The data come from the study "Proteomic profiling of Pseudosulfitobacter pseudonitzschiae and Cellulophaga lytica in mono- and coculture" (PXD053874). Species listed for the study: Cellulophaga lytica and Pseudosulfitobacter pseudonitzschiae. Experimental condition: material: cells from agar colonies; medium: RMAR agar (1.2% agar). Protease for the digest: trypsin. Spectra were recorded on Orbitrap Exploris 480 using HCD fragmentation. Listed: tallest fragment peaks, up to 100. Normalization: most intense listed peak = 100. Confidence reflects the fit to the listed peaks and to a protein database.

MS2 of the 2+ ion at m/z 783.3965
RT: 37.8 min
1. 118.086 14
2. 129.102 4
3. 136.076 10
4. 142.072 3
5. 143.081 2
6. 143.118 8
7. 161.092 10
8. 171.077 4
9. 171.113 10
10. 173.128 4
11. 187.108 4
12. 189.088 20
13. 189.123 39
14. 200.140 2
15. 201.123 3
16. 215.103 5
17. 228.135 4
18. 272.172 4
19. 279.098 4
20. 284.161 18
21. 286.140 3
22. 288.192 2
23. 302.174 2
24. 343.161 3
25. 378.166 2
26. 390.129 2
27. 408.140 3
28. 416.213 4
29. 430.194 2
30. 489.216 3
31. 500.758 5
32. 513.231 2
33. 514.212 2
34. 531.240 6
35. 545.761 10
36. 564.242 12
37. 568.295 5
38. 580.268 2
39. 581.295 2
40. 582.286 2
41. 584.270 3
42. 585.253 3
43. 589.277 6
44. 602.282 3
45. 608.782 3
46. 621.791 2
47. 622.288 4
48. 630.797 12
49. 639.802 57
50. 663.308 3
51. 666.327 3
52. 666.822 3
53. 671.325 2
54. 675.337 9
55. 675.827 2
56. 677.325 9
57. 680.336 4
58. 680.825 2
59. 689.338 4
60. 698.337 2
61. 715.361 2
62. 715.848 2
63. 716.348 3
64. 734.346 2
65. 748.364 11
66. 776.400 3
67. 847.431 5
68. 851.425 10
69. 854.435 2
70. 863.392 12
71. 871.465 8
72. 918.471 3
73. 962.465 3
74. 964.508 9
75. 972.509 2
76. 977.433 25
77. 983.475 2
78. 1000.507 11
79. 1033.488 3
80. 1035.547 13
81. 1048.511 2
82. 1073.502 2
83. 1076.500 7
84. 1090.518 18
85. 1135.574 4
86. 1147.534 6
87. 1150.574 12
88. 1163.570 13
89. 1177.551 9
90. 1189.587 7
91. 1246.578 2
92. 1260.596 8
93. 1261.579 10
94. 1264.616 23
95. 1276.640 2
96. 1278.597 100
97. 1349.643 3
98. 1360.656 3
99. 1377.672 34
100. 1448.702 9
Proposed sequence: TSLNDALREYDVAV [99%]
Mods: none
Molecular formula: C67H108N18O25
Theoretical neutral mass: 1564.7733 Da
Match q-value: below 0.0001
Species: Cellulophaga lytica
Neutral mass: 1564.778 Da
Residues the ladder does not order: T1-S2
Interpreted peaks:
- y1, 118.086
- immonium Y, 136.076
- a2, 161.092
- b2-H2O, 171.077
- y2-H2O, 171.113
- SL-CO internal, 173.128
- DV-CO internal, 187.108
- b2, 189.088
- y2, 189.123
- LN-CO internal, 200.140
- SL internal, 201.123
- DV internal, 215.103
- LN internal, 228.135
- YD internal, 279.098
- b3-H2O, 284.161
- DVA internal, 286.140
- y3, 288.192
- b3, 302.174
- LND internal, 343.161
- YDV internal, 378.166
- EYD-H2O internal, 390.129
- EYD internal, 408.140
- b4, 416.213
- SLND internal, 430.194
- b9++, 500.758
- b5-H2O, 513.231
- b5-NH3, 514.212
- b5, 531.240
- REYD internal, 564.242
- b10++, 582.286
- b6-H2O, 584.270
- b6-NH3, 585.253
- b6, 602.282
- b11-H2O++, 630.797
- b11++, 639.802
- b12-H2O++, 680.336
- b12-NH3++, 680.825
- b12++, 689.338
- b7-NH3, 698.337
- b7, 715.361
- b13-H2O++, 715.848
- b13-NH3++, 716.348
- y7, 851.425
- b8-NH3, 854.435
- b8, 871.465
- y8, 964.508
- a9, 972.509
- b9-NH3, 983.475
- b9, 1000.507
- y9, 1035.547
- a10, 1135.574
- y10, 1150.574
- b10, 1163.570
- b11-H2O, 1260.596
- b11-NH3, 1261.579
- y11, 1264.616
- b11, 1278.597
- b12, 1377.672
- b13, 1448.702